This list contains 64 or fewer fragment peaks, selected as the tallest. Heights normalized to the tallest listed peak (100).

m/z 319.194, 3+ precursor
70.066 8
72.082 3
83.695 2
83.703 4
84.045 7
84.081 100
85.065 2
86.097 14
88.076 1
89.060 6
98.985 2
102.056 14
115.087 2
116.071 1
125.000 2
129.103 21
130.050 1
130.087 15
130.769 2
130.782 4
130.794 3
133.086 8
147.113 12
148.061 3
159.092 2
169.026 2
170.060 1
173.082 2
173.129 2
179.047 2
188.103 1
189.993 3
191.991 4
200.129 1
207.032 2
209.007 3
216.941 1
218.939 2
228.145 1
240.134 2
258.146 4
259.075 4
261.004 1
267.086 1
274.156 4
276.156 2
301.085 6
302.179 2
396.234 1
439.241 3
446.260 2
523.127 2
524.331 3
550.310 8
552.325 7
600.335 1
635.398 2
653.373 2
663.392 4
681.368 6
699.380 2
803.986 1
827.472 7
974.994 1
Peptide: KARGPGLEK
Assignment confidence: 99%
Mods: none
Calculated monoisotopic mass: 954.5611 Da
Backbone bonds with an ion: 5 of 8
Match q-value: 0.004
Fragment annotation:
70.066 8 P immonium
72.082 3 n/a
83.695 2 n/a
83.703 4 n/a
84.045 7 E-H2O immonium
84.081 100 K-NH3 immonium
85.065 2 n/a
86.097 14 L/I immonium
88.076 1 n/a
89.060 6 n/a
98.985 2 n/a
102.056 14 E immonium
115.087 2 n/a
116.071 1 n/a
125.000 2 n/a
129.103 21 y1-H2O
130.050 1 n/a
130.087 15 y1-NH3
130.769 2 n/a
130.782 4 n/a
130.794 3 n/a
133.086 8 n/a
147.113 12 y1
148.061 3 n/a
159.092 2 n/a
169.026 2 n/a
170.060 1 n/a
173.082 2 n/a
173.129 2 n/a
179.047 2 n/a
188.103 1 n/a
189.993 3 n/a
191.991 4 n/a
200.129 1 n/a
207.032 2 n/a
209.007 3 n/a
216.941 1 n/a
218.939 2 n/a
228.145 1 n/a
240.134 2 n/a
258.146 4 y2-H2O
259.075 4 n/a
261.004 1 n/a
267.086 1 n/a
274.156 4 n/a
276.156 2 y2
301.085 6 n/a
302.179 2 n/a
396.234 1 b4-NH3
439.241 3 n/a
446.260 2 y4
523.127 2 n/a
524.331 3 n/a
550.310 8 b6-NH3
552.325 7 n/a
600.335 1 y6
635.398 2 n/a
653.373 2 n/a
663.392 4 b7-NH3
681.368 6 n/a
699.380 2 n/a
803.986 1 n/a
827.472 7 y8
974.994 1 n/a

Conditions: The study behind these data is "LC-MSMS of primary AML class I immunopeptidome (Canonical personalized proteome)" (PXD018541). The sample originates from Homo sapiens. Experimental condition: material: leukemic blasts; clinical group: acute myeloid leukemia; extract: MHC class I peptides. Note that the peptides were measured with no protease digestion. Note that the instrument was Q Exactive HF.